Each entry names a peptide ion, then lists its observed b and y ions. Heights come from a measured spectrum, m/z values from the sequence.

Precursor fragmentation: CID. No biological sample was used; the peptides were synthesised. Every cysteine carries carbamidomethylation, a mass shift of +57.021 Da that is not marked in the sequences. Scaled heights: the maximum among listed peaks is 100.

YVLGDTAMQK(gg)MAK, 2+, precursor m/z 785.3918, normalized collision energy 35
1423.671/7% = b12
1352.634/4% = b11
1307.645/17% = y11
1221.593/6% = b10
1194.561/26% = y10
1137.539/11% = y9
1022.512/20% = y8
979.455/6% = b9
921.464/21% = y7
851.397/11% = b8
850.427/23% = y6
720.356/12% = b7
719.387/17% = y5
712.339/3% = b12²⁺
703.860/10% = y12²⁺
676.820/1% = b11²⁺
654.326/100% = y11²⁺
649.319/6% = b6
597.784/10% = y10²⁺
591.328/14% = y4
569.273/2% = y9²⁺
548.271/10% = b5
511.760/4% = y8²⁺
433.245/1% = b4
376.223/4% = b3
349.190/8% = y3
263.139/10% = b2

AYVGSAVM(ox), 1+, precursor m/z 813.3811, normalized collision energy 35
742.344/1% = y7
648.335/100% = b7
579.281/58% = y6
549.267/61% = b6
480.212/25% = y5
478.230/5% = b5
423.191/7% = y4
391.198/4% = b4
336.159/6% = y3
334.176/2% = b3
265.122/9% = y2

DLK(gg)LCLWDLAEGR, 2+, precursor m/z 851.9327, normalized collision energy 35
1528.746/2% = b12
1474.747/2% = y11
1471.725/12% = b11
1342.682/13% = b10
1271.645/16% = b9
1232.609/89% = y10
1158.561/15% = b8
1119.525/100% = y9
1043.534/26% = b7
959.495/34% = y8
857.455/2% = b6
846.410/7% = y7
794.419/42% = y12²⁺
764.877/1% = b12²⁺
744.371/16% = b5
737.877/95% = y11²⁺
671.845/1% = b10²⁺
660.331/51% = y6
636.326/1% = b9²⁺
584.340/32% = b4
579.784/1% = b8²⁺
545.304/55% = y5
480.251/1% = y8²⁺
471.256/44% = b3
432.220/23% = y4
429.231/1% = b6²⁺
423.709/1% = y7²⁺
361.183/14% = y3

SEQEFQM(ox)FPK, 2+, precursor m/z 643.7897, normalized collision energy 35
1140.467/3% = b9
1070.498/14% = y8
1043.414/23% = b8
942.439/38% = y7
896.345/11% = b7
813.396/47% = y6
749.310/9% = b6
666.328/38% = y5
621.251/20% = b5
600.274/6% = y9²⁺
538.269/28% = y4
535.752/100% = y8²⁺
474.183/20% = b4
471.723/1% = y7²⁺
407.202/4% = y6²⁺
391.234/22% = y3
345.140/9% = b3
244.166/20% = y2
217.082/7% = b2

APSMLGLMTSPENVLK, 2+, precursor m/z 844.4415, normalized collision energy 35
1541.770/10% = b15
1519.786/4% = y14
1432.754/4% = y13
1428.686/13% = b14
1329.618/3% = b13
1301.713/21% = y12
1215.575/5% = b12
1188.629/100% = y11
1131.608/28% = y10
1086.532/3% = b11
1018.524/97% = y9
989.479/16% = b10
902.447/18% = b9
887.483/96% = y8
808.923/9% = y15²⁺
801.400/40% = b8
786.436/76% = y7
760.397/3% = y14²⁺
716.881/4% = y13²⁺
699.404/63% = y6
670.359/37% = b7
651.360/2% = y12²⁺
602.351/5% = y5
594.818/3% = y11²⁺
557.275/9% = b6
509.766/1% = y9²⁺
500.254/14% = b5
473.308/10% = y4
444.245/1% = y8²⁺
387.170/5% = b4
359.265/3% = y3
260.197/3% = y2

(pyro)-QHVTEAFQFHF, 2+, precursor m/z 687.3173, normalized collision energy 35
1125.536/20% = y9
1071.489/16% = b9
1026.468/78% = y8
925.420/46% = y7
924.421/20% = b8
796.362/100% = b7
725.341/54% = y5
649.294/54% = b6
631.801/4% = y10²⁺
604.778/39% = b10²⁺
578.272/61% = y4
563.272/1% = y9²⁺
450.214/19% = y3
449.214/24% = b4
348.167/42% = b3
303.145/11% = y2
249.098/44% = b2

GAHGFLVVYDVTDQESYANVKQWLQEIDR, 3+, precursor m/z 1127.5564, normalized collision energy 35
1952.902/1% = b18
1881.865/2% = b17
1749.892/3% = y14
1662.860/3% = y13
1631.770/2% = b15
1603.775/8% = b28²⁺
1558.272/62% = y26²⁺
1546.262/5% = b27²⁺
1529.761/20% = y25²⁺
1502.727/1% = b14
1499.797/5% = y12
1489.720/4% = b26²⁺
1456.227/46% = y24²⁺
1428.759/5% = y11
1425.198/2% = b25²⁺
1399.685/72% = y23²⁺
1374.669/8% = b13
1361.169/5% = b24²⁺
1350.151/100% = y22²⁺
1314.716/4% = y10
1304.627/3% = b23²⁺
1300.617/76% = y21²⁺
1259.642/3% = b12
1219.085/29% = y20²⁺
1215.648/13% = y9
1211.587/5% = b22²⁺
1161.572/24% = y19²⁺
1158.594/7% = b11
1112.037/10% = y18²⁺
1087.553/22% = y8
1083.510/10% = b20²⁺
1061.514/10% = y17²⁺
1059.526/8% = b10
1033.976/3% = b19²⁺
1004.000/23% = y16²⁺
976.955/3% = b18²⁺
959.495/14% = y7
944.499/12% = b9
941.436/2% = b17²⁺
939.971/4% = y15²⁺
875.450/10% = y14²⁺
831.934/3% = y13²⁺
781.436/19% = b8
773.415/7% = y6
751.867/2% = b14²⁺
750.402/4% = y12²⁺
714.883/4% = y11²⁺
682.367/23% = b7
660.331/6% = y5
657.862/3% = y10²⁺
608.328/3% = y9²⁺
583.299/14% = b6
532.273/3% = y4
470.215/9% = b5
403.230/2% = y3

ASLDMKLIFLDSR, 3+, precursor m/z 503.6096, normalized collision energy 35
1019.559/6% = b9
872.491/18% = b8
759.407/14% = b7
750.414/2% = y6
719.392/13% = y12²⁺
675.876/100% = y11²⁺
646.323/3% = b6
637.330/49% = y5
624.339/3% = b11²⁺
619.334/32% = y10²⁺
566.825/11% = b10²⁺
561.821/9% = y9²⁺
518.228/5% = b5
510.283/4% = b9²⁺
496.300/3% = y8²⁺
490.262/27% = y4
436.749/19% = b8²⁺
387.187/4% = b4
380.207/2% = b7²⁺
377.178/32% = y3
375.711/7% = y6²⁺
319.169/30% = y5²⁺
262.151/15% = y2
245.635/5% = y4²⁺
159.076/4% = b2